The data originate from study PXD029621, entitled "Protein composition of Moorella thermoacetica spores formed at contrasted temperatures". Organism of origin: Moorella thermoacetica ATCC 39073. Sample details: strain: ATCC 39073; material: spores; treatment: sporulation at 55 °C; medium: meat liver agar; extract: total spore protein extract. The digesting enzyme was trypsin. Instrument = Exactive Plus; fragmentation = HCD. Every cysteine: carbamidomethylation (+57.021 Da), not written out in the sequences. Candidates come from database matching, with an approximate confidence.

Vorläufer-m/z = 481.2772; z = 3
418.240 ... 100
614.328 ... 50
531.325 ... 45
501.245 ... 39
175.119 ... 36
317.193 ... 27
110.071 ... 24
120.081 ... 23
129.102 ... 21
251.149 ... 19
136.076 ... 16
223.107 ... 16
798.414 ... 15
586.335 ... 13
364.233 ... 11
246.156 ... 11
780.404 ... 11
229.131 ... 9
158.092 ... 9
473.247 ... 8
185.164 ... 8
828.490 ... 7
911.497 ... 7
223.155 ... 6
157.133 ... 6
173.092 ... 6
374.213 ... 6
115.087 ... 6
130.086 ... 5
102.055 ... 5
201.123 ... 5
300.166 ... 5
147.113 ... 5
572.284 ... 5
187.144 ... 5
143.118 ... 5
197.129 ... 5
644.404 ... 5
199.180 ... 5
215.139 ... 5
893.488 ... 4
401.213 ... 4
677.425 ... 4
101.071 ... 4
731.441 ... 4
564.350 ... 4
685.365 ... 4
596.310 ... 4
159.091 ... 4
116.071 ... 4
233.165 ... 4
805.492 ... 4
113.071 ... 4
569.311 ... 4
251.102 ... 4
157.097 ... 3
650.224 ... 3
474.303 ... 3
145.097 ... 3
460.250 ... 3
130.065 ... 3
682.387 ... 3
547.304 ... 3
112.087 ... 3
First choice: SYLHIPSIITAAR (0.99)
Mods: none
Mass error: +0.6 ppm
Explained intensity: 77%
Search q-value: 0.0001
Assigned peaks: y1 = 175.119 | y2 = 246.156 | y3 = 317.193 | y4 = 418.240 | y5 = 531.325 | y6 = 644.404 | y7 = 731.441 | y8 = 828.490 | b2 = 251.102 | b4 = 501.245 | b5 = 614.328 | b7 = 798.414 | b8 = 911.497 | y1-NH3 = 158.092 | y2-NH3 = 229.131 | y3-NH3 = 300.166 | y4-NH3 = 401.213 | b7-H2O = 780.404 | b8-H2O = 893.488 | a2 = 223.107 | a4 = 473.247 | a5 = 586.335 | internal TA-CO = 145.097 | internal TA = 173.092 | internal IT-CO = 187.144 | internal IT-H2O = 197.129 | internal SI = 201.123 | internal IT = 215.139 | internal LH-CO = 223.155 | internal LH = 251.149 | internal LHI = 364.233 | Imm-H = 110.071 | Imm-R-NH3 = 112.087 | Imm-Y = 136.076